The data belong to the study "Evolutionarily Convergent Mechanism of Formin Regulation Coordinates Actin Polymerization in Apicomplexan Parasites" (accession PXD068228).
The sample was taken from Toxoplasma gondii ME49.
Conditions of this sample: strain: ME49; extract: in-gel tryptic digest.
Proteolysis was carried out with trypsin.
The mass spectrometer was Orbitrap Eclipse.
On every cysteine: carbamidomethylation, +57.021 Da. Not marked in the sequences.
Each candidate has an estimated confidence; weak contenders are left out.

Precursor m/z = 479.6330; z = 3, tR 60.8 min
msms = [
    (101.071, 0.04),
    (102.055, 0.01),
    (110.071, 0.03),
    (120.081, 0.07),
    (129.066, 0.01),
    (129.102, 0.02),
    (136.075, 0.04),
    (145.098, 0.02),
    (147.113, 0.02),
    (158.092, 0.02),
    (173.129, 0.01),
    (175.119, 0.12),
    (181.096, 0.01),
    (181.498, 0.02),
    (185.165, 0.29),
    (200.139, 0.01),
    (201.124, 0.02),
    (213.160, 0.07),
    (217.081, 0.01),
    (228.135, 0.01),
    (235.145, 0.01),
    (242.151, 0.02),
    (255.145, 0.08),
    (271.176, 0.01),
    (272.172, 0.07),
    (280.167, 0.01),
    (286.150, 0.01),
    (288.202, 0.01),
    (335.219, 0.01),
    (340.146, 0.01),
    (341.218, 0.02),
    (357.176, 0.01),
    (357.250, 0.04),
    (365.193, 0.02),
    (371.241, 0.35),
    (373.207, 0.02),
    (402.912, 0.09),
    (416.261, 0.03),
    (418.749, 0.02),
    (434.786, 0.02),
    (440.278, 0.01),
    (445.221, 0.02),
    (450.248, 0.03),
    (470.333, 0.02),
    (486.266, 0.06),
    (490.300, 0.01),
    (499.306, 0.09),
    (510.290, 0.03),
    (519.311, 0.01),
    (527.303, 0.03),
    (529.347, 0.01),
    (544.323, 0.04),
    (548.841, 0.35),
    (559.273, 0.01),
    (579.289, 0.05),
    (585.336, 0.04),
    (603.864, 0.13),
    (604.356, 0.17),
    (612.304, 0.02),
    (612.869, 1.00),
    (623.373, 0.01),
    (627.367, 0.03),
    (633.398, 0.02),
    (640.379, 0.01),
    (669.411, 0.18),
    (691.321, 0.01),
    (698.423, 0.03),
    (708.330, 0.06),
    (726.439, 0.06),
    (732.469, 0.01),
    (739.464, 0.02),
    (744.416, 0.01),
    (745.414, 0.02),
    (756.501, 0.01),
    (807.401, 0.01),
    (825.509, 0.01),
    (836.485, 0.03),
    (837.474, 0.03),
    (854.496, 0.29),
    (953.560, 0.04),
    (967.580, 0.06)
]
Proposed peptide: VIQVEK[Trimethyl]IVDVPR (fairly confident)
Modified residues: trimethylation on K6
Elemental formula: C66H117N17O18
Matched intensity: 67%
Cleavages seen: 11 of 11
Source protein: Alveolin domain containing intermediate filament IMC9 (ALV6, S8EUK4)
Species: Toxoplasma gondii
Stretches of unproven order: none
Matched peaks: 101.07 imm(Q), 102.06 imm(E), 158.09 y1-NH3, 175.12 y1, 185.17 a2, 200.14 int(QV-CO), 213.16 b2, 228.14 int(QV), 242.15 int(IQ), 255.15 y2-NH3, 272.17 y2, 341.22 b3, 357.18 int(QVE), 371.24 y3, 434.79 y7(2+), 486.27 y4, 490.30 y8-H2O(2+), 499.31 y8(2+), 548.84 y9(2+), 585.34 y5, 603.86 y10-H2O(2+), 604.36 y10-NH3(2+), 612.87 y10(2+), 623.37 b11-NH3(2+), 669.41 y11(2+), 698.42 y6